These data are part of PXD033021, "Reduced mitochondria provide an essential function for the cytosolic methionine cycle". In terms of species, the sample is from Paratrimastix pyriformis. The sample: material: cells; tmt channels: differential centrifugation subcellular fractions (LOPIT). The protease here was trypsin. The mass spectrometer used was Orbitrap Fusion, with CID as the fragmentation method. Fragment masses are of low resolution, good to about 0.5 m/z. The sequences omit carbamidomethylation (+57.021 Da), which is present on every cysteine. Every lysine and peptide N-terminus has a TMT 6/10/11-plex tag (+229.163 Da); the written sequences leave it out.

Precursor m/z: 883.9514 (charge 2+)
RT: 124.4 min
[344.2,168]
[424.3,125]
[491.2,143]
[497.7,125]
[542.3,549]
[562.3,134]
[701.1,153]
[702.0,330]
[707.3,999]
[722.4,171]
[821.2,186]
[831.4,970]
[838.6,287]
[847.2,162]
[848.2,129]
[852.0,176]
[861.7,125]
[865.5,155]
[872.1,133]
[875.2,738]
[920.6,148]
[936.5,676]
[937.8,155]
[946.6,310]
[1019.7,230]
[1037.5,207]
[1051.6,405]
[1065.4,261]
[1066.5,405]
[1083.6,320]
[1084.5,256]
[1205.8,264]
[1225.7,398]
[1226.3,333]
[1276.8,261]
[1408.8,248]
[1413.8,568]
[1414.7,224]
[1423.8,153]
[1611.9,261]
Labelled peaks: 831.4: y7, 946.6: y8, 1205.8: y10, 1276.8: y11, 1423.8: y12, 344.2: b1, 491.2: b2, 562.3: b3, 722.4: b4, 821.2: b5, 936.5: b6, 1065.4: b7, 1408.8: b10, 1037.5: a7, 875.2: precursor-H2O^2
Suggested sequence: NFACVDQ[Deamidated]TLEALR
Estimated probability: 0.99
Alternatives: nothing close
Matched intensity: 41%
Bonds covered: 8 of 12
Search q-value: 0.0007
Protein match: Pyruvate:ferredoxin oxidoreductase (PAPYR_12211, A0ABQ8U3W5)
Protein positions: 1317-1329
Species: Paratrimastix pyriformis
Neutral mass: 1765.888 Da
Order not fixed by the main ion series: T8-E10, A11-R13